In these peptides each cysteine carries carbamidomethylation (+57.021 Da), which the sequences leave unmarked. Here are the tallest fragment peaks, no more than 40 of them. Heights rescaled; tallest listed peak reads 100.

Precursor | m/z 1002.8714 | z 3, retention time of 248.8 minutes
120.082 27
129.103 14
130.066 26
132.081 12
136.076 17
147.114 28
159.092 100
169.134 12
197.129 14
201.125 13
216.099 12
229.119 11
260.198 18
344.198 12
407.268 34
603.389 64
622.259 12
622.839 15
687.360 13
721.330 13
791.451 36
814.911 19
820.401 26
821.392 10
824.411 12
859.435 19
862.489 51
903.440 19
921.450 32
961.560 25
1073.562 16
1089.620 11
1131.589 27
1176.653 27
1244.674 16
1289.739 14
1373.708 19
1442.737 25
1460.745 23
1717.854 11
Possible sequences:
1) [Gln->pyro-Glu]-QEPFHVVTPLLESWALSQVAGMPVFLK (high)
Mods: cyclisation to pyroglutamate on the N-terminus
Error: +6.6 ppm
Share of listed intensity explained: 89%
Source protein: Serine dehydratase-like (SDSL, Q96GA7)
Position in protein: 11-37
Protein's organism: Homo sapiens
Residues the ladder does not order: Q1-H5, P9-L10, W14-A15, G21-M22, P23-V24
Peaks accounted for: y1 (147.11) | y2 (260.20) | y3 (407.27) | y5 (603.39) | y7 (791.45) | y8 (862.49) | y9 (961.56) | y10 (1089.62) | y11 (1176.65) | y12 (1289.74) | b5 (622.26) | b6 (721.33) | b7 (820.40) | b8 (921.45) | b10 (1131.59) | b11 (1244.67) | b11^2+ (622.84) | b12 (1373.71) | b12^2+ (687.36) | b13 (1460.75) | b15 (1717.85) | b15^2+ (859.44) | y1-H2O (129.10) | b8-H2O (903.44) | b13-H2O (1442.74) | b14-H2O^2+ (814.91) | internal-PV-CO (169.13) | internal-PV (197.13) | internal-VT (201.13) | internal-SQ (216.10) | internal-PVF (344.20) | Imm-F (120.08) | Imm-W (159.09)

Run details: Organism of origin: Homo sapiens. The sample: material: cell line; clinical group: cervical cancer; strain: ME180C13. Digestion protease: trypsin. Fragmentation used: HCD.